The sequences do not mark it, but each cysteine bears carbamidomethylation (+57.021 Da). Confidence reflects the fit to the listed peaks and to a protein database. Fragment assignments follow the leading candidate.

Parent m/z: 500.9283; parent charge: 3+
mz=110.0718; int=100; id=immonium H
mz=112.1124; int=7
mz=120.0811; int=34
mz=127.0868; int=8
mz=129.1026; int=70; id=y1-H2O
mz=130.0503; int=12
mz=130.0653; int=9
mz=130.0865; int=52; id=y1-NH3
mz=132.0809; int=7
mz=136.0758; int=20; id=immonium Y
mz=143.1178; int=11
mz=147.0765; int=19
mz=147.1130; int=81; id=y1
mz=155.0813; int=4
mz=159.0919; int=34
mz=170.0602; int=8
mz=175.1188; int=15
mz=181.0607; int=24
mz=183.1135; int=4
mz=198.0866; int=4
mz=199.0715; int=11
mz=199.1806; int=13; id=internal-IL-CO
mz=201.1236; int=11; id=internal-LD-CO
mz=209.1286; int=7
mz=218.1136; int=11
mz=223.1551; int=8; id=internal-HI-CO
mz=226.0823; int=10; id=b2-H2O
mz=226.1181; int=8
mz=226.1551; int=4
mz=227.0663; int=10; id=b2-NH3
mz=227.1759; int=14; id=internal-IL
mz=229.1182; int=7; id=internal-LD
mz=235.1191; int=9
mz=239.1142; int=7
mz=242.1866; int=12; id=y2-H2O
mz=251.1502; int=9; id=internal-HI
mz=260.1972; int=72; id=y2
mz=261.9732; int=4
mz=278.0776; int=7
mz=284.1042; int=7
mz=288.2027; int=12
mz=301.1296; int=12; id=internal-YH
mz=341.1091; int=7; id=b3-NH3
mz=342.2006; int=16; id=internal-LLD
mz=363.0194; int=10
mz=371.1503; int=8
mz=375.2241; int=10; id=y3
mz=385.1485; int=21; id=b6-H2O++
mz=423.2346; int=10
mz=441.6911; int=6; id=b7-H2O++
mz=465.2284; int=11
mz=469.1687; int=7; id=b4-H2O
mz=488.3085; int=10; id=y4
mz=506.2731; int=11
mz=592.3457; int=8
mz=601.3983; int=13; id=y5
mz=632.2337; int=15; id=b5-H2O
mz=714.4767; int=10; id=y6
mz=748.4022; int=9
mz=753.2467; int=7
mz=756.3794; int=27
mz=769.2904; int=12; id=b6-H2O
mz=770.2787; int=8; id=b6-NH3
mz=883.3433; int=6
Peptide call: QN[Deamidated]NEYHILLDIK [likely, 70%]; or QNN[Deamidated]EYHILLDIK [long shot, 15%]; or Q[Deamidated]NNEYHILLDIK [long shot, 10%]
Protein match: Keratin, type I cytoskeletal 20 (KRT20, P35900) | Protein's organism: Homo sapiens

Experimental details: Taxon: Homo sapiens. Sample conditions: material: colon mucosa biopsy; clinical group: rheumatoid arthritis, gastrointestinal healthy; method: label-free LC-MS/MS, Q Exactive Plus, positive DDA. enzyme=trypsin. These are HCD spectra.